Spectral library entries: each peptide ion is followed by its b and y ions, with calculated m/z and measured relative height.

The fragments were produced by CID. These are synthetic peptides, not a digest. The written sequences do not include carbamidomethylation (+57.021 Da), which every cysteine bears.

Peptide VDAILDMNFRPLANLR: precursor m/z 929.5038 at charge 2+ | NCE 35
(616.340,49) y10^2+; (673.854,2) y11^2+; (683.420,12) y6; (822.456,100) y14^2+;
(1175.588,4) b10; (1683.889,2) b15

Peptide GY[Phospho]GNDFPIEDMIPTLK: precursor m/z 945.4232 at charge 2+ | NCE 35
(301.058,3) b2; (358.080,2) b3; (458.297,50) y4; (472.123,4) b4;
(530.291,1) y9^2+; (571.381,6) y5; (587.150,11) b5; (702.422,7) y6;
(734.218,22) b6; (766.887,1) y13^2+; (795.398,2) y14^2+; (817.449,13) y7;
(831.271,2) b7; (1059.575,3) y9; (1073.398,6) b9; (1156.628,100) y10;
(1188.425,4) b10; (1303.697,19) y11; (1319.465,5) b11; (1418.724,5) y12;
(1432.549,34) b12; (1532.766,2) y13; (1743.734,3) b15

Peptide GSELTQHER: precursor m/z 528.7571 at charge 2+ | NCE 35
(175.119,7) y1; (274.103,17) b3; (304.162,15) y2; (335.667,4) y5^2+;
(387.187,9) b4; (392.209,35) y6^2+; (441.220,43) y3; (456.730,22) y7^2+;
(488.235,7) b5; (500.246,17) y8^2+; (569.279,39) y4; (670.327,100) y5;
(753.353,15) b7; (783.411,33) y6; (882.395,17) b8; (912.453,4) y7

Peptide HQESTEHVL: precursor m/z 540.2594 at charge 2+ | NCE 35
(231.170,3) y2; (249.140,3) y4^2+; (266.125,4) b2; (368.229,2) y3;
(395.167,1) b3; (407.701,2) y7^2+; (425.178,100) b7^2+; (471.730,2) y8^2+;
(474.712,88) b8^2+; (497.272,1) y4; (685.352,2) y6; (712.290,9) b6;
(814.394,8) y7; (849.349,11) b7; (942.453,4) y8

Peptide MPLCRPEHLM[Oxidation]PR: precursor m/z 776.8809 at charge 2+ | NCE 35
(658.316,50) b5; (669.350,75) y5; (884.412,100) b7; (895.445,25) y7

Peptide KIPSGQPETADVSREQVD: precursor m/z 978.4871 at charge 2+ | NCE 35
(611.351,3) b6; (646.315,1) y5; (673.315,3) y12^2+; (733.348,8) y6;
(765.855,1) y14^2+; (798.405,2) b15^2+; (832.416,21) y7; (837.446,3) b8;
(857.898,100) y16^2+; (862.434,4) b16^2+; (911.968,19) b17^2+; (914.440,31) y17^2+;
(938.494,2) b9; (947.443,10) y8; (1009.531,1) b10; (1018.480,3) y9;
(1119.528,7) y10; (1124.558,11) b11; (1223.627,2) b12; (1345.623,45) y12;
(1530.703,4) y14; (1617.735,1) y15; (1714.788,8) y16

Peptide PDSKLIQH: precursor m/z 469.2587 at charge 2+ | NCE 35
(156.077,100) y1; (213.087,57) b2; (214.611,7) b4^2+; (255.655,3) y4^2+;
(271.153,2) b5^2+; (284.135,10) y2; (300.119,10) b3; (319.703,5) y5^2+;
(363.219,91) y6^2+; (391.724,12) b7^2+; (397.219,31) y3; (420.732,29) y7^2+;
(428.214,27) b4; (510.303,31) y4; (541.298,24) b5; (638.398,15) y5;
(654.382,40) b6; (725.430,77) y6; (782.441,96) b7; (840.457,12) y7

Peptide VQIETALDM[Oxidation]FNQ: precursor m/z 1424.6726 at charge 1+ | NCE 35
(470.261,1) b4; (555.223,5) y4; (571.309,2) b5; (642.346,17) b6;
(670.250,6) y5; (755.430,36) b7; (783.334,22) y6; (854.371,21) y7;
(870.457,44) b8; (955.419,40) y8; (1017.492,63) b9; (1084.462,22) y9;
(1164.561,100) b10; (1197.546,35) y10; (1278.604,81) b11; (1325.604,18) y11

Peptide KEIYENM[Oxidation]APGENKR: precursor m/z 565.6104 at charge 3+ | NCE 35
(258.145,2) b2; (350.690,25) y6^2+; (371.229,5) b3; (386.209,5) y7^2+;
(389.193,3) b6^2+; (417.257,3) y3; (459.727,3) y8^2+; (462.710,34) b7^2+;
(498.229,6) b8^2+; (516.748,10) y9^2+; (534.292,20) b4; (546.299,9) y4;
(546.755,11) b9^2+; (581.269,4) y10^2+; (603.321,8) y5; (663.335,23) b5;
(700.374,77) y6; (719.343,25) y12^2+; (760.856,2) b13^2+; (771.411,9) y7;
(777.378,8) b6; (783.865,100) y13^2+; (924.413,5) b7; (995.450,7) b8

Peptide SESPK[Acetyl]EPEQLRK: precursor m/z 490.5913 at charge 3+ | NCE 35
(217.082,12) b2; (286.140,5) b5^2+; (304.114,4) b3; (385.730,2) y6^2+;
(583.830,22) y9^2+; (584.280,17) b10^2+; (627.346,100) y10^2+

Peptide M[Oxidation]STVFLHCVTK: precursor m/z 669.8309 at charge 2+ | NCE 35
(235.075,14) b2; (248.160,14) y2; (322.663,5) y5^2+; (336.122,6) b3;
(347.229,4) y3; (416.705,15) b7^2+; (435.191,10) b4; (452.739,5) y7^2+;
(496.720,5) b8^2+; (502.273,6) y8^2+; (507.260,43) y4; (546.254,8) b9^2+;
(552.797,23) y9^2+; (582.259,9) b5; (596.313,15) y10^2+; (644.318,52) y5;
(757.403,44) y6; (832.402,19) b7; (904.471,100) y7; (992.433,9) b8;
(1003.539,37) y8; (1091.501,26) b9; (1104.587,18) y9; (1191.619,7) y10;
(1192.549,26) b10

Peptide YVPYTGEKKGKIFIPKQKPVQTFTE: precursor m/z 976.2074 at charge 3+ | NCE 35
(625.283,5) y5; (651.856,10) y11^2+; (682.882,10) b12^2+; (812.958,33) b14^2+;
(821.404,10) y7; (931.033,5) y16^2+; (949.499,5) y8; (995.080,10) y17^2+;
(1053.609,14) b18^2+; (1059.128,10) y18^2+; (1151.670,14) b20^2+; (1202.684,14) y21^2+;
(1215.699,14) b21^2+; (1284.215,14) y22^2+; (1302.705,43) y11; (1332.742,100) y23^2+

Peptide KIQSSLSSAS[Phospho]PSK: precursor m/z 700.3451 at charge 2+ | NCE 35
(234.145,8) y2; (242.186,19) b2; (328.636,6) y6^2+; (331.198,70) y3;
(370.245,16) b3; (372.152,5) y7^2+; (416.232,6) b8^2+; (428.694,4) y8^2+;
(451.751,2) b9^2+; (457.277,14) b4; (472.210,9) y9^2+; (498.196,36) y4;
(515.726,3) y10^2+; (535.250,9) b10^2+; (544.309,25) b5; (569.233,23) y5;
(579.756,20) y11^2+; (583.776,5) b11^2+; (627.292,23) b12^2+; (636.298,100) y12^2+;
(656.265,67) y6; (657.393,84) b6; (743.297,55) y7; (744.425,30) b7;
(831.457,14) b8; (856.381,19) y8; (902.494,36) b9; (943.413,28) y9;
(1030.445,57) y10; (1069.493,7) b10; (1158.504,8) y11; (1166.545,3) b11;
(1253.577,14) b12; (1271.588,38) y12